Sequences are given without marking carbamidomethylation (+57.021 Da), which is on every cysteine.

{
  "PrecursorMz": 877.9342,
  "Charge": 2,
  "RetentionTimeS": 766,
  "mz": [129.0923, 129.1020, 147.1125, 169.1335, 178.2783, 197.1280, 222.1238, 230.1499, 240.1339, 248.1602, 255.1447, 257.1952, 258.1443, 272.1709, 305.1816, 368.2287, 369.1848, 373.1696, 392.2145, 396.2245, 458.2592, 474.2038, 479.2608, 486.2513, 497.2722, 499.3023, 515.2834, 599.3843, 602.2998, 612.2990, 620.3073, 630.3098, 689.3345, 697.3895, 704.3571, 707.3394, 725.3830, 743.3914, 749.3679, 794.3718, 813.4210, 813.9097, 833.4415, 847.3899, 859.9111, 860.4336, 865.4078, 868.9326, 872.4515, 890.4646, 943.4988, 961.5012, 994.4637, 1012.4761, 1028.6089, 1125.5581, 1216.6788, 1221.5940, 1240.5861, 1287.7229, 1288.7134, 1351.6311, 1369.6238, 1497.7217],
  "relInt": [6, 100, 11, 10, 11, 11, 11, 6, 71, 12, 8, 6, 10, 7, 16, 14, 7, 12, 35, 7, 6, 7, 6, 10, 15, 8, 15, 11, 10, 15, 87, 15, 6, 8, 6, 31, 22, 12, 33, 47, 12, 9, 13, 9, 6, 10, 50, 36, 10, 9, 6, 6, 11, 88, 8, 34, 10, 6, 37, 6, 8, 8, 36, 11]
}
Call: EKKEDIFASSPMSGTK
How sure: 99%
Formula: C75H123N19O27S; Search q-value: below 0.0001; Protein match: Tudor domain-containing protein 6 (Tdrd6, P61407); Location: 1262-1277; Species: Mus musculus; Residues the ladder does not order: P11-M12
Fragment matches: 147.1125 y1+ +K; 248.1602 y2+ +T; 305.1816 y3+ +G; 392.2145 y4+ +S; 620.3073 y6+ +PM; 707.3394 y7+ +S; 794.3718 y8+ +S; 865.4078 y9+ +A; 1012.4761 y10+ +F; 1125.5581 y11+ +I; 1240.5861 y12+ +D; 1369.6238 y13+ +E; 1497.7217 y14+ +K; 749.3679 y14++; 813.4210 y15++ +K; 258.1443 b2+ +EK; 515.2834 b4+ +KE; 630.3098 b5+ +D; 743.3914 b6+ +I; 890.4646 b7+ +F; 961.5012 b8+ +A; 129.1020 y1-H2O+; 602.2998 y6-H2O+; 689.3345 y7-H2O+; 847.3899 y9-H2O+; 994.4637 y10-H2O+; 1351.6311 y13-H2O+; 240.1339 b2-H2O+; 368.2287 b3-H2O+; 497.2722 b4-H2O+; 612.2990 b5-H2O+; 725.3830 b6-H2O+; 872.4515 b7-H2O+; 943.4988 b8-H2O+; 230.1499 a2+; 868.9326 prec-H2O++; 257.1952 internal KK; 373.1696 internal KED; 474.2038 internal PMSGT

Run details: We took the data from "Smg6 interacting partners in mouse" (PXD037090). Sample from Mus musculus. Sample conditions: material: chromatoid body from testis; genotype: control (Smg6 floxed, Ngn3-Cre negative); extract: DDX4 immunoprecipitation (chromatoid body isolation). The enzyme used for digestion was trypsin. Instrument: LTQ Orbitrap Elite (fragmentation by HCD).